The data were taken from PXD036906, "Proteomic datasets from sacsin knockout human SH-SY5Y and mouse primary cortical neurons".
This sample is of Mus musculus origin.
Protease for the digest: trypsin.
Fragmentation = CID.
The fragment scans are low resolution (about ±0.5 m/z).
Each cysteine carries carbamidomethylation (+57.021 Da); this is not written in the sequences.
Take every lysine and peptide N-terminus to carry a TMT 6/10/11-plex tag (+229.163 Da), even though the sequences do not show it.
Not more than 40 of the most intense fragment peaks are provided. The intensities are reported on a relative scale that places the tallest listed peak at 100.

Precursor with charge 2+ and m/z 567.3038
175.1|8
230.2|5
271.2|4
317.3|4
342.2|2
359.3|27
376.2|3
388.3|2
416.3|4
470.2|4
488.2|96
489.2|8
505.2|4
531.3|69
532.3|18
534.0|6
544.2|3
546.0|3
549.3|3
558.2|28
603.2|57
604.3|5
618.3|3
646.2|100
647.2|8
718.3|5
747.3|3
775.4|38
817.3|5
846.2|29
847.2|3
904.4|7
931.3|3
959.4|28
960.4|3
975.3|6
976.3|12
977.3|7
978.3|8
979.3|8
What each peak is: 175.1 = y1 | 359.3 = y3 | 488.2 = y4 | 603.2 = y5 | 718.3 = y6 | 817.3 = y7 | 317.3 = b1 | 416.3 = b2 | 531.3 = b3 | 646.2 = b4 | 775.4 = b5 | 846.2 = b6 | 959.4 = b7 | 271.2 = y2-17 | 342.2 = y3-17 | 470.2 = y4-18 | 388.3 = a2 | 618.3 = a4 | 747.3 = a5 | 558.2 = precursor-18^2 | 489.2 = y4 13C | 532.3 = b3 13C | 604.3 = y5 13C | 647.2 = b4 13C | 847.2 = b6 13C | 960.4 = b7 13C
Match: SVDDEALR 0.99
Modified residues: only the fixed ones
Molecular formula: C44[13C]4H81N12[15N]O18
Precursor mass error: +0.3 ppm
Bonds covered: 7 of 7
Protein: Myotubularin-related protein 9 (Mtmr9, Q9Z2D0)
Location: 167-174
Taxon: Mus musculus
Measured neutral mass: 1132.593 Da
Order taken from the database: none